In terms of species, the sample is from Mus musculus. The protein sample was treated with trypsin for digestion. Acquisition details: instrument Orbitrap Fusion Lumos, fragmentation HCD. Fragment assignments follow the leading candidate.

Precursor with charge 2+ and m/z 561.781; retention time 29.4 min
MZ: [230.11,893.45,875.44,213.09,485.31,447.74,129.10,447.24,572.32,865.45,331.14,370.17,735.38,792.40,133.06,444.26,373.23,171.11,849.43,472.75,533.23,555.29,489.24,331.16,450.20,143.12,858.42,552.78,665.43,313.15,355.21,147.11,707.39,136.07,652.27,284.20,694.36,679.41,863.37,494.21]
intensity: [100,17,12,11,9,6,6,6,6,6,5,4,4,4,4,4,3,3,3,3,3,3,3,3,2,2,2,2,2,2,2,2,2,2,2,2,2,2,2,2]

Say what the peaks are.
{"y1 +N": 133.06, "y2 +P": 230.11, "y3 +T": 331.16, "b3 +KLM": 373.23, "b4 +A": 444.26, "b5 +Q": 572.32, "b6 +Y": 735.38, "b7 +G": 792.40, "b8 +T": 893.45, "y2-NH3": 213.09, "y3-H2O": 313.15, "y4-H2O": 370.17, "y5-H2O": 533.23, "y8-H2O": 863.37, "b3-H2O": 355.21, "b5-NH3": 555.29, "b8-H2O": 875.44, "a6": 707.39, "a8": 865.45, "prec-H2O++": 552.78, "MAQ internal": 331.14, "QYGT internal": 450.20, "MAQY internal": 494.21, "immonium Y": 136.07}

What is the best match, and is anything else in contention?
KLMAQYGTPN
Probability correct: 0.99